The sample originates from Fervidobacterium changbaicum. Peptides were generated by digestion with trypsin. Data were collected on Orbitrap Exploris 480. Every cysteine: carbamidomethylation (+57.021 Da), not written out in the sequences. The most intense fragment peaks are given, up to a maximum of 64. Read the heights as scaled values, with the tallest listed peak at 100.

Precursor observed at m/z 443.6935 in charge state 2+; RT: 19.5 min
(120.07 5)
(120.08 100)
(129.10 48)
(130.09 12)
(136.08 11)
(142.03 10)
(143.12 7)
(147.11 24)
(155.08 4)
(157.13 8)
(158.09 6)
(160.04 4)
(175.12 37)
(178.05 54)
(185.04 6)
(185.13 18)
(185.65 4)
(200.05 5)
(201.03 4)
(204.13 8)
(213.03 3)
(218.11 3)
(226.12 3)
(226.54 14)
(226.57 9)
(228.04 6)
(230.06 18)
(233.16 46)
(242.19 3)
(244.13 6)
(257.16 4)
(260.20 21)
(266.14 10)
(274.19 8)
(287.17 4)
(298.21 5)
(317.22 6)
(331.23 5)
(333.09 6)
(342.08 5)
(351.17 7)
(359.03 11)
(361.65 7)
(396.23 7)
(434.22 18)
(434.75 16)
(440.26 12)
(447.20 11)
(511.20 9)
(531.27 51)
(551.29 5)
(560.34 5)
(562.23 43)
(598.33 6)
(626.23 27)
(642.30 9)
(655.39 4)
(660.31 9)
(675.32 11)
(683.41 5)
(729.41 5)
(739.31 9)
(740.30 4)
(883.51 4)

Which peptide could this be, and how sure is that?
FIDCGM[+15.9949]K [confident, 99%]

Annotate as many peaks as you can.
mz,ion
120.08,imm(F)
129.10,y1-H2O
130.09,y1-NH3
147.11,y1
233.16,a2
287.17,y3-CH4SO
333.09,internal DCG
351.17,y3
361.65,y6-NH3++
447.20,y4-CH4SO
511.20,y4
562.23,y5-CH4SO
626.23,y5
675.32,y6-CH4SO
739.31,y6